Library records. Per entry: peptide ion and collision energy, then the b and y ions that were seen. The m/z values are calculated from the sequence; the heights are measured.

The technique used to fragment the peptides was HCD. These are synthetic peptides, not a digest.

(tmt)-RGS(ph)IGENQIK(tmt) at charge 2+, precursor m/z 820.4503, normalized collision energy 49
376.2757	100	y(1)
386.2713	80	b(1)
443.2928	22	b(2)
489.3598	22	y(2)
617.4184	9	y(3)
731.4613	9	y(4)

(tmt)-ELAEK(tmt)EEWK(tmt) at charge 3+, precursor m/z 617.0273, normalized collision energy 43
359.2128	100	b(1)
376.2757	58	y(1)
472.2969	39	b(2)
515.3209	12	b(5)(2+)
543.3340	30	b(3)
562.3550	37	y(2)
579.8422	12	b(6)(2+)
589.3527	10	y(5)(2+)
644.3635	21	b(7)(2+)
653.8740	6	y(6)(2+)
672.3766	23	b(4)
689.3926	19	y(7)(2+)
691.3976	17	y(3)
737.4031	3	b(8)(2+)
745.9346	11	y(8)(2+)
820.4402	15	y(4)
1029.6345	1	b(5)
1158.6770	1	b(6)
1287.7196	2	b(7)

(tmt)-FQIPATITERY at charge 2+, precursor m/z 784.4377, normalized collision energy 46
182.0812	3	y(1)
338.1823	14	y(2)
377.2386	62	b(1)
467.2249	4	y(3)
505.2972	100	b(2)
568.2725	4	y(4)
618.3813	49	b(3)
681.3566	4	y(5)
715.4340	3	b(4)
782.4043	2	y(6)
786.4711	13	b(5)
853.4414	2	y(7)
887.5188	8	b(6)
950.4942	16	y(8)
1063.5782	2	y(9)
1191.6368	2	y(10)

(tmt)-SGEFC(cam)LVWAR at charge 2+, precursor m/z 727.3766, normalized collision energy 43
175.1190	100	y(1)
246.1561	18	y(2)
317.2022	21	b(1)
374.2237	12	b(2)
432.2354	20	y(3)
503.2663	69	b(3)
531.3038	10	y(4)
644.3879	10	y(5)
650.3347	48	b(4)
804.4185	8	y(6)
810.3654	80	b(5)
923.4494	39	b(6)
951.4869	11	y(7)
1022.5178	16	b(7)
1080.5295	3	y(8)
1137.5510	6	y(9)
1279.6343	5	b(9)

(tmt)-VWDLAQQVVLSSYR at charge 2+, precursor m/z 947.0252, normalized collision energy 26
175.1190	14	y(1)
329.2386	58	b(1)
338.1823	4	y(2)
425.2143	7	y(3)
512.2463	16	y(4)
515.3179	17	b(2)
625.3304	11	y(5)
630.3448	100	b(3)
724.3988	11	y(6)
743.4290	20	b(4)
814.4661	18	b(5)
823.4672	8	y(7)
942.5247	11	b(6)
951.5258	9	y(8)
1070.5833	9	b(7)
1079.5844	14	y(9)
1150.6215	20	y(10)
1169.6516	13	b(8)
1263.7056	63	y(11)
1268.7201	14	b(9)
1378.7325	15	y(12)
1381.8041	12	b(10)
1564.8118	35	y(13)

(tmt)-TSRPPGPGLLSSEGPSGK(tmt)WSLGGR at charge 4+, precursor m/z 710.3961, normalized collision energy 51
175.1190	100	y(1)
232.1404	17	y(2)
287.6791	7	b(3)(2+)
289.1619	44	y(3)
331.2179	63	b(1)
336.2055	5	b(4)(2+)
384.7319	5	b(5)(2+)
402.2459	29	y(4)
413.2426	15	b(6)(2+)
418.2499	49	b(2)
444.2525	5	y(11)(3+)
461.7690	7	b(7)(2+)
489.2780	59	y(5)
490.2798	54	b(8)(2+)
516.8112	5	y(7)(2+)
545.3220	7	y(8)(2+)
546.8218	51	b(9)(2+)
574.3510	20	b(3)
588.8380	2	y(9)(2+)
603.3638	24	b(10)(2+)
637.3644	7	y(10)(2+)
646.8798	27	b(11)(2+)
665.8751	15	y(11)(2+)
675.3573	44	y(6)
690.3959	10	b(12)(2+)
730.3964	2	y(12)(2+)
754.9172	15	b(13)(2+)
768.4565	2	b(5)
773.9124	2	y(13)(2+)
783.4279	12	b(14)(2+)
817.4284	5	y(14)(2+)
875.4703	5	b(16)(2+)
979.5522	12	b(8)
1089.6366	5	y(8)
1092.6364	7	b(9)
1175.6497	10	b(19)(2+)
1273.7214	2	y(10)
1330.7429	7	y(11)
1633.8496	2	y(14)